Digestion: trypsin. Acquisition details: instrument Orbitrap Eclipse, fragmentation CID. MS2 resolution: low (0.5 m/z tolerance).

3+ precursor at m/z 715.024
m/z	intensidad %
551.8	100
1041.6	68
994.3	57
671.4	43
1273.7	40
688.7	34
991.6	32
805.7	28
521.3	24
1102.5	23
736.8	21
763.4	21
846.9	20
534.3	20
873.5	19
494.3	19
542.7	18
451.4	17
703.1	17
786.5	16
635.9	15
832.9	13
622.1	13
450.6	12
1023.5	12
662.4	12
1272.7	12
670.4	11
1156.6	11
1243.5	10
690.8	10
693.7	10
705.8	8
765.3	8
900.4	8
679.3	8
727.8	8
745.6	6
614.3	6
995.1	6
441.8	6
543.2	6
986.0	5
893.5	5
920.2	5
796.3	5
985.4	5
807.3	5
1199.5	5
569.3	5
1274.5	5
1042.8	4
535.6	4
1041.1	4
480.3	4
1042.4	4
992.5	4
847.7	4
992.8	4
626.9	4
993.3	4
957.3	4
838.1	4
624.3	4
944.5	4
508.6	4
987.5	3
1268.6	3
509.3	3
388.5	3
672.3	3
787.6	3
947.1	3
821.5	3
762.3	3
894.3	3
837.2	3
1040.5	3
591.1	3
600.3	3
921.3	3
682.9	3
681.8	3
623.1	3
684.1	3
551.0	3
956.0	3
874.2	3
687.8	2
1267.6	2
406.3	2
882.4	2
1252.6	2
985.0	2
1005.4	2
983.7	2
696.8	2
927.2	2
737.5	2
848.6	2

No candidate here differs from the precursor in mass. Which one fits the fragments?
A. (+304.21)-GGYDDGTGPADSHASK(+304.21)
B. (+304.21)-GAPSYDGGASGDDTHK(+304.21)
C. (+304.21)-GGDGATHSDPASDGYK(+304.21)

C; (+304.21)-GGDGATHSDPASDGYK(+304.21).

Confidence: 0.99
Fragment matches: 451.4 y1, 494.3 b8^2+, 521.3 y7^2+, 534.3 b3, 551.8 b9^2+, 600.3 b10^2+, 635.9 b11^2+, 662.4 b5, 670.4 b12-H2O^2+, 671.4 y3, 672.3 y3 iso1, 679.3 b12^2+, 690.8 y10^2+, 736.8 b13^2+, 763.4 b6, 765.3 b14^2+, 786.5 y4, 787.6 y4 iso1, 805.7 y13^2+, 846.9 b15^2+, 873.5 y5, 900.4 b7, 944.5 y6, 987.5 b8, 1023.5 y7-H2O, 1041.6 y7, 1102.5 b9, 1156.6 y8, 1199.5 b10, 1243.5 y9, 1252.6 b11-H2O